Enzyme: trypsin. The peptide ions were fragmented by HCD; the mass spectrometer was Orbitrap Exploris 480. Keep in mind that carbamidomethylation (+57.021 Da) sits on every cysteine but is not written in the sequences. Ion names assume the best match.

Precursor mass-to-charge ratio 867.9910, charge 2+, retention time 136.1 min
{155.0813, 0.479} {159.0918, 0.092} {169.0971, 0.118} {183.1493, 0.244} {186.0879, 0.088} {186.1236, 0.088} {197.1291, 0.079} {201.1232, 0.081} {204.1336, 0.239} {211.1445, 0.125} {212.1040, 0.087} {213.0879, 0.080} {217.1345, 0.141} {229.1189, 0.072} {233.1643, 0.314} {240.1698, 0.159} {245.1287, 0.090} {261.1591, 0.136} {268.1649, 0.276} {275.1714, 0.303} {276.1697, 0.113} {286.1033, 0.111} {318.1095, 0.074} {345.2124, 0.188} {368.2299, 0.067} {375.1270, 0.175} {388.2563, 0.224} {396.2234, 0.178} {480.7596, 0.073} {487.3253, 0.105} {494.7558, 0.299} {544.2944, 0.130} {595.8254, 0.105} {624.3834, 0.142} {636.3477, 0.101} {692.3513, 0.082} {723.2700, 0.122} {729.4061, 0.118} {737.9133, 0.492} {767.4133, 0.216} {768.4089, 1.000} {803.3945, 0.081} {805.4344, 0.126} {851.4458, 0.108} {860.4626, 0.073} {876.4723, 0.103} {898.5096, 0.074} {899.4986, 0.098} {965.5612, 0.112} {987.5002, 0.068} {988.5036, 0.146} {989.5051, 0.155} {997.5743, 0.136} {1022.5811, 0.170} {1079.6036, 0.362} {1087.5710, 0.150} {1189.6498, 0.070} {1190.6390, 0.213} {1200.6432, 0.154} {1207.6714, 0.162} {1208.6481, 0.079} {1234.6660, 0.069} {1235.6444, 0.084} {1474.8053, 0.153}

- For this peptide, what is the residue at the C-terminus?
  Lysine (K).

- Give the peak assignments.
  204.1336 is y2+ +GK, 275.1714 is y3+ +A, 388.2563 is y4+ +I, 487.3253 is y5+ +V, 624.3834 is y6+ +H, 965.5612 is y9+ +PLM, 1022.5811 is y10+ +G, 1079.6036 is y11+ +G, 1207.6714 is y12+ +Q, 737.9133 is y15++ +PGI, 261.1591 is b2+ +IF, 186.1236 is y2-H2O+, 1190.6390 is y12-NH3+, 595.8254 is y12-NH3++, 729.4061 is y15-NH3++, 233.1643 is a2+, 212.1040 is internal GGP, 268.1649 is internal PGI, 396.2234 is internal PGIQ

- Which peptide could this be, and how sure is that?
  #1 IFPGIQGGPLMHVIAGK, probability 99%